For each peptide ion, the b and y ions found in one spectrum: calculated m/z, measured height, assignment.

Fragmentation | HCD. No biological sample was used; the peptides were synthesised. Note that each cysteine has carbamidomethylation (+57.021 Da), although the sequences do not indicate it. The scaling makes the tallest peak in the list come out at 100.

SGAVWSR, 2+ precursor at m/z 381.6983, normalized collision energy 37
145.061 94 b2
175.119 59 y1
216.098 45 b3
262.151 32 y2
448.230 100 y3
547.299 42 y4
618.336 19 y5
675.357 14 y6

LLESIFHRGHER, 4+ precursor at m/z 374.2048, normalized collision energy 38
175.119 100 y1
227.175 8 b2
264.472 6 y6+++
304.162 19 y2
313.495 4 y7+++
327.675 17 y5++
351.190 2 y8+++
396.205 63 y6++
441.220 14 y3
469.739 82 y7++
498.242 61 y4
526.281 20 y8++
569.797 58 y9++
634.318 34 y10++
654.343 2 y5
791.402 2 y6

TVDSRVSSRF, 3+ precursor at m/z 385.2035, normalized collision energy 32
166.086 10 y1
201.123 7 b2
322.187 2 y2
376.214 2 y6++
409.219 3 y3
419.730 96 y7++
477.244 100 y8++
496.251 12 y4
526.778 28 y9++
595.320 13 y5